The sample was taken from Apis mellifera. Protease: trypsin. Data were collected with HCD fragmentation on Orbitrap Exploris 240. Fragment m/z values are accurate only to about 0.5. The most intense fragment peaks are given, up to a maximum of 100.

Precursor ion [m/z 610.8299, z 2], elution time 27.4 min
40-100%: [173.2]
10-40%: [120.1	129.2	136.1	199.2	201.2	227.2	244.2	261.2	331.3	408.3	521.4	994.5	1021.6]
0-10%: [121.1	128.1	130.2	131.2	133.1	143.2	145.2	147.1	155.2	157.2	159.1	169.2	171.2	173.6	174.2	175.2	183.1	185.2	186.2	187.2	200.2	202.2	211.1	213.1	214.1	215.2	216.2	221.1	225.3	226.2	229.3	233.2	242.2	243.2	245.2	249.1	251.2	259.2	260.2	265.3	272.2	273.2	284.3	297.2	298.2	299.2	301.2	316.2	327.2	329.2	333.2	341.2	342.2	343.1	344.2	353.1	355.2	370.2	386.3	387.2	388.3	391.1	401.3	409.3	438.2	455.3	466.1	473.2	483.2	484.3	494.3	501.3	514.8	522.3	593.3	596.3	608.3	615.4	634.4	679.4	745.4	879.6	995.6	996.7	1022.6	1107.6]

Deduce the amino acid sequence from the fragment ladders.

With m/z 610.8299 and charge 2+, the precursor has a neutral mass of 1219.645 Da.

Reading the y ions from the C-terminus, with water plus a proton (19.018) as the start:
y1 147.1: +128.1 = K/Q
y2 244.2: +97.1 = P
y3 331.3: +87.1 = S
y4 494.3: +163.0 = Y
y5 608.3: +114.0 = N
y6 679.4: +71.1 = A
y8 879.6: +200.2 = a gap, perhaps A + E, or C + P, or L/I + S, or T + V
y9 994.5: +114.9 = D
y10 1107.6: +113.1 = L/I
Spacing between the final y ion and MH+: 113.1 = L/I

Starting from a proton (1.007), the b series reads from the N-terminus:
b2 227.2: +226.2 = a gap, perhaps E + P, or L/I + L/I
b3 342.2: +115.0 = D

Together the steps give LLD[200.2]ANYSP(K/Q), with each open stretch written as its mass. I and L are not distinguished.

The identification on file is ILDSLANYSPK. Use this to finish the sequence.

- SL: calculated 200.116, observed 200.2
Total: 1219.645 Da calculated, 1219.645 Da from the precursor.

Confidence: 0.99
Identified fragments:
ion	m/z
a2	199.2
y2	244.2
imm(Y)	136.1
b2	227.2
y1-H2O	129.2
y9	994.5
y3	331.3
y6	679.4
y1	147.1
y2-H2O	226.2
y9 M+1	995.6
y8	879.6
y4	494.3
b3	342.2
y10	1107.6
a4	401.3
y5	608.3